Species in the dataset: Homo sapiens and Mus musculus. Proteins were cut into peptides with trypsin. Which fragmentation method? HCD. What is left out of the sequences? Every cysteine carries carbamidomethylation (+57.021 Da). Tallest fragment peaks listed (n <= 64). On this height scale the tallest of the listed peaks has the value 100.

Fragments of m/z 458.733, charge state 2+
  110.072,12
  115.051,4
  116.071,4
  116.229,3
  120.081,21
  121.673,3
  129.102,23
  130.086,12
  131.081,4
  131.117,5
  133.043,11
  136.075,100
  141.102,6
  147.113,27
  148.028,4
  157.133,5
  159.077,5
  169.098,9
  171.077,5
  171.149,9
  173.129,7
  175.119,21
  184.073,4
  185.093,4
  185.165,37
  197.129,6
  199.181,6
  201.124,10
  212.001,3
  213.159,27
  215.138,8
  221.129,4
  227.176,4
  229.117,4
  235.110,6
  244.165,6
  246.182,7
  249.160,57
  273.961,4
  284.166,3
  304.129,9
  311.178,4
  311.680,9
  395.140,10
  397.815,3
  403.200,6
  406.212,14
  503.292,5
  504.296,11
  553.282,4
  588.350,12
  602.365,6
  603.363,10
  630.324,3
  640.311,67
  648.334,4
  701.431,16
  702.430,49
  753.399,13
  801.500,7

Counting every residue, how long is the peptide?
Residues: 7.

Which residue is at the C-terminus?
Lysine, K.

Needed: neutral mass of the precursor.
915.451 Da, which is the difference m/z − 1.00728 multiplied by 2.

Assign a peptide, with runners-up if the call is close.
YISFCVK, probability 99%

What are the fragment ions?
120.081 [F immonium] | 129.102 [y1-H2O] | 130.086 [y1-NH3] | 133.043 [C(cam) immonium] | 136.075 [Y immonium] | 147.113 [y1] | 173.129 [internal-IS-CO] | 201.124 [internal-IS] | 235.110 [internal-SF] | 246.182 [y2] | 249.160 [a2] | 395.140 [internal-SFC] | 406.212 [y3] | 553.282 [y4] | 640.311 [y5] | 753.399 [y6]

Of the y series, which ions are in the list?
y1, y2, y3, y4, y5 and y6.

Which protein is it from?
Cholesterol transporter ABCA5 (ABCA5, Q8WWZ7, Homo sapiens), residues 1318 to 1324 (shared; other genes: 1).

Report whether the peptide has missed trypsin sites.
Zero missed sites.

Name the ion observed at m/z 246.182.
m/z 246.182 = y2; the last 2 residues (VK), charge 1+.